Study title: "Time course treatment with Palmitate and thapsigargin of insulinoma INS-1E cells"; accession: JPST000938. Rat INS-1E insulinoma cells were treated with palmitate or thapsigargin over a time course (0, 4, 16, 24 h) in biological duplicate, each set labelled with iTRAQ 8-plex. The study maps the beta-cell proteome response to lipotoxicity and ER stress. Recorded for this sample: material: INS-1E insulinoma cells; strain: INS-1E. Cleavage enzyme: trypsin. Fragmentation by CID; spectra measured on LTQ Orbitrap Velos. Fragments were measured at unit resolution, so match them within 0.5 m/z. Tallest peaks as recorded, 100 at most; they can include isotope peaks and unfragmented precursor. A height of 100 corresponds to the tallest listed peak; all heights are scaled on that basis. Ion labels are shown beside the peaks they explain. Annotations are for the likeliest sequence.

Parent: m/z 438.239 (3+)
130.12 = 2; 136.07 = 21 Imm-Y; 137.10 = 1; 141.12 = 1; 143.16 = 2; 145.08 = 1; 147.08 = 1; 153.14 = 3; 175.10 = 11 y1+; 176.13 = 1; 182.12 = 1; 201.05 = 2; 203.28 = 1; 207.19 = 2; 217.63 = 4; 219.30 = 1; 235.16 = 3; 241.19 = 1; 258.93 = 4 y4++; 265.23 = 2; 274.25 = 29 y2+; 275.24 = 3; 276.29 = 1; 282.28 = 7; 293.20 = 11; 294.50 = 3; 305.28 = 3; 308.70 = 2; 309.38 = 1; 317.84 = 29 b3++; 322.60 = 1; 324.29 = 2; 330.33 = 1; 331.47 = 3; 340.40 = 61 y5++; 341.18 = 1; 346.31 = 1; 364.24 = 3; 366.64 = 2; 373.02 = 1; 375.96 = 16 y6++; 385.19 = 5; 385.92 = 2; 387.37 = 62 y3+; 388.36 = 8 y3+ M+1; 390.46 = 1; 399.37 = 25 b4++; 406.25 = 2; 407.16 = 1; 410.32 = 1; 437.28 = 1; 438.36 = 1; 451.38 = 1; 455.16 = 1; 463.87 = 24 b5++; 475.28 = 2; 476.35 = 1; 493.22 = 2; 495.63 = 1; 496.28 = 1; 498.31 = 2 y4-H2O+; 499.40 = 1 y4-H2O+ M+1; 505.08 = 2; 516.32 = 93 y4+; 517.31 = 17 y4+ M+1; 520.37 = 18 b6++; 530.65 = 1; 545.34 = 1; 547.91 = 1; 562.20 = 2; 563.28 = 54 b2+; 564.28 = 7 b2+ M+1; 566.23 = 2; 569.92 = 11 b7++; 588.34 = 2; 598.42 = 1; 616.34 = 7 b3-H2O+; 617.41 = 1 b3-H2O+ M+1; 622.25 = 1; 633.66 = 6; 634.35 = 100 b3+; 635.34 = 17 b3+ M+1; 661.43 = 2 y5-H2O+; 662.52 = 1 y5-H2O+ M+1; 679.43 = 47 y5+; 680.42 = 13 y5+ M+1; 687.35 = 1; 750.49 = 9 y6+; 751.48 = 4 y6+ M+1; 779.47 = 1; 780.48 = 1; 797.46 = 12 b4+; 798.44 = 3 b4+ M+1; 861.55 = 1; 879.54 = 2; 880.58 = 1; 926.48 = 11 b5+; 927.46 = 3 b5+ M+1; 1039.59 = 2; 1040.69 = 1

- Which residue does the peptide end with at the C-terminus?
  The residue is arginine (R).

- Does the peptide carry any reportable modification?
  Yes, it is modified: an iTRAQ 8-plex tag on the N-terminus.

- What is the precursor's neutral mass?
  A neutral mass of 1311.695 Da follows from (m/z − 1.00728) × 3.

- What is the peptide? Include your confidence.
  [+304.2054]-EEAYELVR, 99%

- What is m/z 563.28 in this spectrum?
  m/z 563.28 is labelled b2+, which refers to the first 2 residues (EE), charge 1+.

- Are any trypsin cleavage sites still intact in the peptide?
  Zero missed sites.